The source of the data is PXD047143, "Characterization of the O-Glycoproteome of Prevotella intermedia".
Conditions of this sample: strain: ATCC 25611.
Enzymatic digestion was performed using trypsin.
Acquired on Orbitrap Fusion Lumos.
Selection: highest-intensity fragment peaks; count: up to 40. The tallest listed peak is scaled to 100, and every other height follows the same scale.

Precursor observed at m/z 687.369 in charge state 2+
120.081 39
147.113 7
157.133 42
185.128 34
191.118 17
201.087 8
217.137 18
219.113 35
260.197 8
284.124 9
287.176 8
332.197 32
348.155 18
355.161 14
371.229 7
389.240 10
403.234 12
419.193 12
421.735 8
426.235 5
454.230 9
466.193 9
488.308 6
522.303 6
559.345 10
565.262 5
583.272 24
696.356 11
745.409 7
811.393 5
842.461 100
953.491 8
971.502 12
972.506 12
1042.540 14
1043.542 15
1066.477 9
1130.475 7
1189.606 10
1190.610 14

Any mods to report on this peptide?
No modification to report.

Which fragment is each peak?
{"y8": 842.461, "a2": 157.133, "immonium F": 120.081, "int FA": 219.113, "b2": 185.128, "b3": 332.197, "int PGEAVE": 583.272, "int FAE": 348.155, "int FA-CO": 191.118, "y10 M+1": 1043.542, "int AEPG": 355.161, "y10": 1042.540, "y11 M+1": 1190.610, "y9 M+1": 972.506, "b4": 403.234, "y9": 971.502, "y11": 1189.606, "y3": 389.240, "y5": 559.345, "int PGEAV": 454.230, "int EPG": 284.124, "int AE": 201.087, "y8^2": 421.735, "y2": 260.197, "y9-H2O": 953.491, "y7": 745.409, "y1": 147.113, "y3-H2O": 371.229, "y4": 488.308}

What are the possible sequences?
  AIFAEPGEAVEIK	0.99